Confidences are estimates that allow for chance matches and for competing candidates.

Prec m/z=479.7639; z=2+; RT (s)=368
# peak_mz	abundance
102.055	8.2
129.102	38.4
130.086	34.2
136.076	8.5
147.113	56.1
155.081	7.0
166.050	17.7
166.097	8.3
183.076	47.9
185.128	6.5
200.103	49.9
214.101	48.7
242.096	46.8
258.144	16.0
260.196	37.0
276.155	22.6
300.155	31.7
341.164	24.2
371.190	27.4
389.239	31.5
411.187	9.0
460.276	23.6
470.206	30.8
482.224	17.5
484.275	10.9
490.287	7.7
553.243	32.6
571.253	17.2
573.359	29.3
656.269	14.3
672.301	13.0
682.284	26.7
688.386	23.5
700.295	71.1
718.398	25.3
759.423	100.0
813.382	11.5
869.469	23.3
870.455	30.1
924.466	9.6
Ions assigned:
102.055 → E immonium
129.102 → y1-H2O
130.086 → y1-NH3
147.113 → y1
183.076 → b2-NH3
185.128 → int(LA)
200.103 → b2
258.144 → y2-H2O
276.155 → y2
300.155 → int(ADL)
371.190 → int(ADLA)
389.239 → y3
460.276 → y4
482.224 → b5-NH3
573.359 → y5
688.386 → y6
759.423 → y7
869.469 → y8-H2O
870.455 → y8-NH3
Suggested sequence: AQADLALEK
Estimated confidence: 0.99
Modifications: none
Molecular formula: C41H71N11O15
Precursor mass error: +0.1 ppm
Matched intensity: 56%
Backbone bonds with an ion: 7 of 8
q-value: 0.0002
Precursor neutral mass: 957.513 Da

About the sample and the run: Experimental condition: material: cells. Proteins were subjected to digestion with trypsin. For these measurements the instrument was Orbitrap Fusion Lumos.